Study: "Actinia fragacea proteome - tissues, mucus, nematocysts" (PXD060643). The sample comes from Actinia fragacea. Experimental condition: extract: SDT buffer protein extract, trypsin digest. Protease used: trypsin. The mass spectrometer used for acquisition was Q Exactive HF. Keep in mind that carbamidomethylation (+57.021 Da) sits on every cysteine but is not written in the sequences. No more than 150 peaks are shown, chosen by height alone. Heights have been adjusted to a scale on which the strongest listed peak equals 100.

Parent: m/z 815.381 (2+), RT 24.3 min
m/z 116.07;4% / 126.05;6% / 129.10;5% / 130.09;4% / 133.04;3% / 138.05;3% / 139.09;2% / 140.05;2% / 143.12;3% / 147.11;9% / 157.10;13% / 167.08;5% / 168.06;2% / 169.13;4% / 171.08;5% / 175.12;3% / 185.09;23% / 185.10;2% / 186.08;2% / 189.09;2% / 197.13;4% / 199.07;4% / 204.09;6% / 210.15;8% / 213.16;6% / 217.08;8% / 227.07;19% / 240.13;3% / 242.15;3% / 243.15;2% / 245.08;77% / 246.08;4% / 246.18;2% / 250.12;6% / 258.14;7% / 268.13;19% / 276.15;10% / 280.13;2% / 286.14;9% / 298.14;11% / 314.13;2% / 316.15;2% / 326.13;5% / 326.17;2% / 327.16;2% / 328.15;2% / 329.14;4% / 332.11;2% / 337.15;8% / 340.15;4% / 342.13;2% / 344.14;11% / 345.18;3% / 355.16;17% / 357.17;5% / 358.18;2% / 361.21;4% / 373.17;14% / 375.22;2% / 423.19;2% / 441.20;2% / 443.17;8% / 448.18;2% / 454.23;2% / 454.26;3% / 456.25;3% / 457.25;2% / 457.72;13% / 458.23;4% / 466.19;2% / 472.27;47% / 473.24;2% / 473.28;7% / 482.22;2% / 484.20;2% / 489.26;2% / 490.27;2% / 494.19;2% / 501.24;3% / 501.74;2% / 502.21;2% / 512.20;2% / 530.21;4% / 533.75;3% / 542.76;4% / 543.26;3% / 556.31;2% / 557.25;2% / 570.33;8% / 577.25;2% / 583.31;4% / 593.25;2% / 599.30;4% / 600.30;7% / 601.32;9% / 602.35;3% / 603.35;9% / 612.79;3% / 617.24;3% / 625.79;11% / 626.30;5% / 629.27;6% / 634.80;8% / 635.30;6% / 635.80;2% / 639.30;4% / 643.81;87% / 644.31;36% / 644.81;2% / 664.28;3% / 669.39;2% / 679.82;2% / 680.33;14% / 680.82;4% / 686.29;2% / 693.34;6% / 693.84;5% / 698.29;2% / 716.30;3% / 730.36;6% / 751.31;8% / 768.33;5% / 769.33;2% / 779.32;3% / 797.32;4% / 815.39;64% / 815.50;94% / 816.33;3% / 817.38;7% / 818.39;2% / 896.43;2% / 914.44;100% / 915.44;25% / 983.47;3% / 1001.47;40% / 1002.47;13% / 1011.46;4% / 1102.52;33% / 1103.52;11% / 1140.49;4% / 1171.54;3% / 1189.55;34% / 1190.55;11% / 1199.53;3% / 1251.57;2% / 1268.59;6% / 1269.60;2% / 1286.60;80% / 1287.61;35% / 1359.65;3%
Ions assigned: y1-18 = 129.10, y1-17 = 130.09, y1 = 147.11, int PS-28 = 157.10, int PS-18 = 167.08, int VP-28 = 169.13, int ST-18 = 171.08, int PS = 185.09, int ST = 189.09, int VP = 197.13, a2 = 217.08, b2-18 = 227.07, b2 = 245.08, b2 iso1 = 246.08, y2-18 = 258.14, int PST-18 = 268.13, y2 = 276.15, int PST = 286.14, int PSE = 314.13, a3 = 316.15, b3-18 = 326.13, int EPV = 326.17, b3 = 344.14, int PSTS = 373.17, y3 = 375.22, b4-18 = 423.19, b4 = 441.20, int PSEE = 443.17, y4-18 = 454.26, y8^2+ = 457.72, y8^2+ iso1 = 458.23, y4 = 472.27, y4 iso1 = 473.28, y9^2+ = 501.24, y9^2+ iso1 = 501.74, y10-18^2+ = 542.76, y10-18^2+ iso1 = 543.26, int PSTSPS = 557.25, y5-18 = 583.31, y5 = 601.32, b6 = 629.27, y12-18^2+ = 634.80, y12-18^2+ iso1 = 635.30, y12-18^2+ iso2 = 635.80, int PSEEPV = 639.30, y12^2+ = 643.81, y12^2+ iso1 = 644.31, y12^2+ iso2 = 644.81, y13^2+ = 693.34, y13^2+ iso1 = 693.84, b7-18 = 698.29, b7 = 716.30, y6 = 730.36, y7 = 817.38, y7 iso1 = 818.39, y8-18 = 896.43, y8 = 914.44, y8 iso1 = 915.44, y9-18 = 983.47, y9 = 1001.47, y9 iso1 = 1002.47, y10 = 1102.52, y10 iso1 = 1103.52, y11-18 = 1171.54, y11 = 1189.55, y11 iso1 = 1190.55, y12-18 = 1268.59, y12-18 iso1 = 1269.60, y12 = 1286.60, y12 iso1 = 1287.61
Proposed sequence: EDVPSTSPSEEPVEK (0.99)
Modifications: none
Calculated monoisotopic mass: 1628.7417 Da
Matched intensity: 68%
Cleavages seen: 13 of 14
Measured neutral mass: 1628.747 Da
Order not shown by the fragments: E1-D2